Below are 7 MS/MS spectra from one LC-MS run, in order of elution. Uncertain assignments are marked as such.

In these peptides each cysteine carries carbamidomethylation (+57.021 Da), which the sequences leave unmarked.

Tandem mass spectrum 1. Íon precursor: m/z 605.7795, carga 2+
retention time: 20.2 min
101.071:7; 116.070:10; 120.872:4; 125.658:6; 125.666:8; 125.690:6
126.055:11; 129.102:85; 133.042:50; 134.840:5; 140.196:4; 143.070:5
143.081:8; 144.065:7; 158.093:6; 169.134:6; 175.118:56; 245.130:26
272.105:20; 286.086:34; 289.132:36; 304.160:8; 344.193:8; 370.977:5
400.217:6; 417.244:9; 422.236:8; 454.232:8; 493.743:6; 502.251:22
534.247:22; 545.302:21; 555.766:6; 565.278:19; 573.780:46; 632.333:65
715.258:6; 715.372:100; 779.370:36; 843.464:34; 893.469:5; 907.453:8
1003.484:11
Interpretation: [Acetyl]-TCKM[Oxidation]SQLER, 0.99
PTMs: acetylation on the N-terminus and oxidation on M4
Share of listed intensity explained: 64%
Backbone bonds with an ion: 8 of 8
Annotation: y6-CH4SO = 715.372; y5 = 632.333; y1 = 175.118; C(cam) immonium = 133.042; parent-CH4SO^2+ = 573.780; y6 = 779.370; y7-CH4SO = 843.464; b2-H2O = 286.086; y8^2+ = 534.247; y8-CH4SO^2+ = 502.251; y4 = 545.302; a1 = 116.070; y3 = 417.244; y7^2+ = 454.232; y7-CH4SO^2+ = 422.236; y2 = 304.160; Q immonium = 101.071; b1 = 144.065; y3-NH3 = 400.217; y1-NH3 = 158.093

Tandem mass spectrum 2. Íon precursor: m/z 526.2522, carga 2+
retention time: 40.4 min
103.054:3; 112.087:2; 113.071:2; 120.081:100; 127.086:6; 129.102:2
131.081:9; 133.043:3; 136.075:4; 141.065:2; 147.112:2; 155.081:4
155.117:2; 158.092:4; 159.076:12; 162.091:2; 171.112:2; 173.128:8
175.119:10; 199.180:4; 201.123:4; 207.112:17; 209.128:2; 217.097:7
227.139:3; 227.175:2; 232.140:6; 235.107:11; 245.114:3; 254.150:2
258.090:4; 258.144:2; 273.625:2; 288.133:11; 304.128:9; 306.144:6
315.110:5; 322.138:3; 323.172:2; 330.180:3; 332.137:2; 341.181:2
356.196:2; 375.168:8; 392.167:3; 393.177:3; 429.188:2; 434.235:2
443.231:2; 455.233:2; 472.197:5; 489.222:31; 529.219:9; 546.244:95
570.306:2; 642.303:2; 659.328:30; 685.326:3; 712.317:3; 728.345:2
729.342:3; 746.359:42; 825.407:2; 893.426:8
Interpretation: no confident match

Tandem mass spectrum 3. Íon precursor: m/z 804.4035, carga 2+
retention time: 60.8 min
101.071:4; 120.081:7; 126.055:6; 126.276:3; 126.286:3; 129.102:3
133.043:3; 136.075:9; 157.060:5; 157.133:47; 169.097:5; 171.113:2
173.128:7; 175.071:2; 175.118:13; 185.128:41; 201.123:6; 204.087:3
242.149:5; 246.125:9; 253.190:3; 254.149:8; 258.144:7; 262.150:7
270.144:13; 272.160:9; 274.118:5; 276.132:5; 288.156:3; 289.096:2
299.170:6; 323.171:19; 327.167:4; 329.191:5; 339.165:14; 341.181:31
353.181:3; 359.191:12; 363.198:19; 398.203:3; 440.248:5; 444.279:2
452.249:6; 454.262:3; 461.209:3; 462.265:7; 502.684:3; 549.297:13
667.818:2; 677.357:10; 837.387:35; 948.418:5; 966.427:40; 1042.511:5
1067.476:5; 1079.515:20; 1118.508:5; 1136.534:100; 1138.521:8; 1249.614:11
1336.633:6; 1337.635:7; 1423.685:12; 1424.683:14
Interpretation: AISSIGLECQSVTSR, 0.99
PTMs: only the fixed ones
Share of listed intensity explained: 75%
Backbone bonds with an ion: 13 of 14
Annotation: y10 = 1136.534; a2 = 157.133; b2 = 185.128; y8 = 966.427; y7 = 837.387; b4-H2O = 341.181; y9 = 1079.515; y3 = 363.198; y13 isotope = 1424.683; y1 = 175.118; int(ISS-H2O) = 270.144; y5 = 549.297; y13 = 1423.685; b4 = 359.191; y11 = 1249.614; y6 = 677.357; b3 = 272.160; b3-H2O = 254.149; int(SIG) = 258.144; int(IS-CO) = 173.128; y2 = 262.150; y4 = 462.265; int(IS) = 201.123; int(SS-H2O) = 157.060; y8-H2O = 948.418; Q immonium = 101.071; b5-H2O = 454.262; C(cam) immonium = 133.043; int(ISS) = 288.156; int(CQ) = 289.096; int(SS) = 175.071; int(IG) = 171.113

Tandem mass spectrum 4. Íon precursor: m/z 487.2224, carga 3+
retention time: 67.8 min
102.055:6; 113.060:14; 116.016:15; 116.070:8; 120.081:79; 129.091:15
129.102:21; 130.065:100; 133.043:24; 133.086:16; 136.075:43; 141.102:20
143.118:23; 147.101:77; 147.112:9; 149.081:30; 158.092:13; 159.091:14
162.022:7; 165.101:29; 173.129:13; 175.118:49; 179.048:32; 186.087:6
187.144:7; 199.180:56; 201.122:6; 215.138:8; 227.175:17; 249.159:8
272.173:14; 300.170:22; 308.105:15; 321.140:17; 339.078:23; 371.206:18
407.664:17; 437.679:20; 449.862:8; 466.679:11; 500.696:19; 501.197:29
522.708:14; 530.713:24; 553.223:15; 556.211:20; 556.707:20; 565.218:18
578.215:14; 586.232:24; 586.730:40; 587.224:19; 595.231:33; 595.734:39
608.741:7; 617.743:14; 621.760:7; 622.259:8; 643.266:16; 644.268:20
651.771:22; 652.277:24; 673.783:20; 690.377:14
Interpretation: no reliable match

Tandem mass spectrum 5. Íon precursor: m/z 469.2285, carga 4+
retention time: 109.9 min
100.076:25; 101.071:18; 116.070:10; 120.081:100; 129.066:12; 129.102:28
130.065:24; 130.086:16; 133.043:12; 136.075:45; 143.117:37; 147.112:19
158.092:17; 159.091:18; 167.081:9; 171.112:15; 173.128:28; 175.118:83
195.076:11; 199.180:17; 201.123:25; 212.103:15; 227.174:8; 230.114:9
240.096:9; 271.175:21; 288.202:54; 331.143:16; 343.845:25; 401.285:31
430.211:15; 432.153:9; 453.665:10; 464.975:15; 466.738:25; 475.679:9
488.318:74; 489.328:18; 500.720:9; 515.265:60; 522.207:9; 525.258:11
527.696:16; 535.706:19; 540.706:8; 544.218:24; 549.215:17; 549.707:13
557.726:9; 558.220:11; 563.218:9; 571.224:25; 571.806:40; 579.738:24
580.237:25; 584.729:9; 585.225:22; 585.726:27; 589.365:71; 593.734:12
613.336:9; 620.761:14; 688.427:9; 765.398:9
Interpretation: unassigned

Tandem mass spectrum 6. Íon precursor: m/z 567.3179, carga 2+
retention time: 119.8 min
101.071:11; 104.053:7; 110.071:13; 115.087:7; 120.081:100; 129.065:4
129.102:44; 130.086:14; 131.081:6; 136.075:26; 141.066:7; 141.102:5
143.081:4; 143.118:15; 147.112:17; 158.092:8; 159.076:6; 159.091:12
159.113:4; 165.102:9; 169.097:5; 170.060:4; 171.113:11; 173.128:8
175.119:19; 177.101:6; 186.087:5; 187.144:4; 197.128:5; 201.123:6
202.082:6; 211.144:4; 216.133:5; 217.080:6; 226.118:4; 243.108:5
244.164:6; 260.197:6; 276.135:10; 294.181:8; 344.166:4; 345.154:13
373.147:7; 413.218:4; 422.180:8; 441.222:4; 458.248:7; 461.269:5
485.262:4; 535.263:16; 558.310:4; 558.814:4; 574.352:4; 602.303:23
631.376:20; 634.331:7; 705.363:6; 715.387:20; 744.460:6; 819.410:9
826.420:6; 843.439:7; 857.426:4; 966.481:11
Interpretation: QGGFLGLSNIK, 0.99
PTMs: none
Share of listed intensity explained: 40%
Backbone bonds with an ion: 8 of 10
Annotation: F immonium = 120.081; y1-H2O = 129.102; y6 = 631.376; y1 = 147.112; y1-NH3 = 130.086; a1 = 101.071; a2 = 158.092; b4-NH3 = 373.147; y2 = 260.197; y7 = 744.460; y4 = 461.269; b2 = 186.087; b3 = 243.108; parent-H2O^2+ isotope = 558.814; parent-H2O^2+ = 558.310; y5 = 574.352

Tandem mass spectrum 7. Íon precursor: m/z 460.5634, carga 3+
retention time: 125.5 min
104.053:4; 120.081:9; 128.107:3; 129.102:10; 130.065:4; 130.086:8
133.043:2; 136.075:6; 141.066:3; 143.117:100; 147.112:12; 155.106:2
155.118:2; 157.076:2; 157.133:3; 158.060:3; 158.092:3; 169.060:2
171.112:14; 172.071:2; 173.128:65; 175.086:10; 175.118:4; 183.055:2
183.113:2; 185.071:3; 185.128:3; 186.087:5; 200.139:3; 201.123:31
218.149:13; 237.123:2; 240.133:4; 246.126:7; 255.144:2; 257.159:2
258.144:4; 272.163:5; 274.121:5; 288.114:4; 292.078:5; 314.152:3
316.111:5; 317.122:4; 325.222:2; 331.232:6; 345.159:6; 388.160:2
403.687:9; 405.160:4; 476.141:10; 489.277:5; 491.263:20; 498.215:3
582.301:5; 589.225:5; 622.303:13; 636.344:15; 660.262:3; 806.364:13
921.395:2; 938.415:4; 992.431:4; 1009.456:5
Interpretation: GISLANW[Oxidation]MCLAK, 0.80; alternatively GISLANWM[Oxidation]CLAK, 0.20
The fragments leave the site open.
Annotation under the best match: a2 = 143.117; y2-NH3 = 201.123; y4 = 491.263; b2 = 171.112; y5 = 622.303; y2 = 218.149; y1 = 147.112; y1-H2O = 129.102; y1-NH3 = 130.086; int(CL-CO) = 246.126; int(CLA) = 345.159; y3 = 331.232; y8 = 1009.456; int(CL) = 274.121; int(AN) = 186.087; int(MC) = 292.078; b3-H2O = 240.133; y8-NH3 = 992.431; M immonium = 104.053; int(MCL) = 405.160; int(NW[Oxidation]) = 317.122; b3 = 258.144; y7 = 938.415; int(LA-CO) = 157.133; int(AN-CO) = 158.092; y2-H2O = 200.139; int(LA) = 185.128; int(ANW[Oxidation]) = 388.160; y7-NH3 = 921.395; C(cam) immonium = 133.043

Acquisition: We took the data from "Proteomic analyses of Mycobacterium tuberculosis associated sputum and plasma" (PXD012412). The study's record names Mycobacterium tuberculosis and Homo sapiens. Sample conditions: extract: FASP tryptic digest. Digestion was done with trypsin. Instrument: Q Exactive; fragmentation: HCD.